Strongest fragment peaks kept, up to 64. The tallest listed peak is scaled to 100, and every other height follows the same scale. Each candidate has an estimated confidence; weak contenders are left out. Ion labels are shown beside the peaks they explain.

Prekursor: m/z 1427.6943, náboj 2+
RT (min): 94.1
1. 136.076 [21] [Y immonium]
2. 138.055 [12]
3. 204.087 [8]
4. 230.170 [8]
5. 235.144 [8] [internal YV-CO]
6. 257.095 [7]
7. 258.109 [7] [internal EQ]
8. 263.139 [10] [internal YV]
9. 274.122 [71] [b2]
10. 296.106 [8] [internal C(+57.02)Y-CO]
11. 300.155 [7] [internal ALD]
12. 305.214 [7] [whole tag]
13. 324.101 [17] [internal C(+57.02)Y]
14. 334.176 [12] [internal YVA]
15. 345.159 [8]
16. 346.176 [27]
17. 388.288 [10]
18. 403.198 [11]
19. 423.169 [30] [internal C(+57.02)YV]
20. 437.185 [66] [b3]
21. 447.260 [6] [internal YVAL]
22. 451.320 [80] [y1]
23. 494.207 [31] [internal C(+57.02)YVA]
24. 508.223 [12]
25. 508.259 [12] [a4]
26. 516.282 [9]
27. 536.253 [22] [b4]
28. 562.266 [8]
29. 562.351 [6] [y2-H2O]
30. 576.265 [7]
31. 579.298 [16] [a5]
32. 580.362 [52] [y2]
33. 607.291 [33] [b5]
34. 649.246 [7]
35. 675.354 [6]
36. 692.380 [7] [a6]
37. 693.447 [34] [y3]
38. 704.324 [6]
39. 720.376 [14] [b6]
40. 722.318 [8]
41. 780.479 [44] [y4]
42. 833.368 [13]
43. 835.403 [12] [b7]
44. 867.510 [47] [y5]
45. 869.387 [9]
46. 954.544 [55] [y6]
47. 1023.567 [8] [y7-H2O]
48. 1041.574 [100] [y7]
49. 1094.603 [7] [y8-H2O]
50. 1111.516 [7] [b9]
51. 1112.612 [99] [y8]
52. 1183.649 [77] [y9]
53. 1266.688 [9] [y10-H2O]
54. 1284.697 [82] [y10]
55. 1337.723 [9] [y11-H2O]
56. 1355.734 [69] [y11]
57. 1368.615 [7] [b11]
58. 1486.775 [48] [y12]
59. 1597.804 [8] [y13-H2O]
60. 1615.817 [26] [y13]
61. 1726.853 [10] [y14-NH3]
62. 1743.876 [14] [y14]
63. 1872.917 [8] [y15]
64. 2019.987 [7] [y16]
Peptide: LC(+57.02)YVALDFEQEMATAASSSSLEK(+304.21)
Conf.: almost certain, 99%
Mods: carbamidomethylation on C2 and a TMTpro tag on K23; Molecular formula: C117[13C]7H197N27[15N]2O43S2; Precursor mass error: +0.1 ppm; Precursor neutral mass: 2853.374 Da

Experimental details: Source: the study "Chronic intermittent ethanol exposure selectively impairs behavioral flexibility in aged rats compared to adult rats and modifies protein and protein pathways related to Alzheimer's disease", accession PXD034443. The sample was obtained from Rattus norvegicus. Sample details: material: hippocampus; time: young adult (8 weeks old at start); tmt mix: ethanol gavage and water gavage rats; fraction: 19. The proteins were cleaved with trypsin. MS instrument: Q Exactive HF.